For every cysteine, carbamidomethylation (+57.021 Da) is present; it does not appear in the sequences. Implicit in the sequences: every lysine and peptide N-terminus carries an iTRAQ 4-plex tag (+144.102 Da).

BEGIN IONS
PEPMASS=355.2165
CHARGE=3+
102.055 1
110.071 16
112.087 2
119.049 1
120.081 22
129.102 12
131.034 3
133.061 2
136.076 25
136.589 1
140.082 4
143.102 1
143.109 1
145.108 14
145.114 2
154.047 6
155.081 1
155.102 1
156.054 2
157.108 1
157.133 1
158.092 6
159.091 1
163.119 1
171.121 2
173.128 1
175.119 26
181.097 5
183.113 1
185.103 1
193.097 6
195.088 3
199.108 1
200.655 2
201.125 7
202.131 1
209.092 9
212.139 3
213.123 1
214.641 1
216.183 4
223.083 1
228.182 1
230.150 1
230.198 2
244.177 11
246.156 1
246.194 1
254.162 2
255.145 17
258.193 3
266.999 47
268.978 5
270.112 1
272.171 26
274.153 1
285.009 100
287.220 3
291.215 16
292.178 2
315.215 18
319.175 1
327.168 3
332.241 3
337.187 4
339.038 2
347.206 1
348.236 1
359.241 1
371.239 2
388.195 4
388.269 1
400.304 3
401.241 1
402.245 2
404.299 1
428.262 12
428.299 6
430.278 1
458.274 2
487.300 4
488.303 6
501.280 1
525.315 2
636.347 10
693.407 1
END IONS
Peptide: VAIE[-18.0106]PGVPR, probability 90%
Calculated mass: 1062.6308 Da | Backbone bonds with an ion: 8 of 8 | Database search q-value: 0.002 | Protein match: Sorbitol dehydrogenase (Sord, Q64442)
Assignments: y1 at 175.119, y2 at 272.171, y2++ at 136.589, y3 at 371.239, y4 at 428.262, y5 at 525.315, y6 at 636.347, b1 at 244.177, b2 at 315.215, b3 at 428.299, b6 at 693.407, y1-H2O at 157.108, y1-NH3 at 158.092, y2-H2O at 254.162, y2-NH3 at 255.145, a1 at 216.183, a2 at 287.220, a3 at 400.304, imm R-NH3 at 112.087, cleaved tag at 145.108

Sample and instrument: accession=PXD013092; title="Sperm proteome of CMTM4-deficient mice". The biological source of the sample is Mus musculus. Protein digestion was performed with trypsin. Measured on Q Exactive.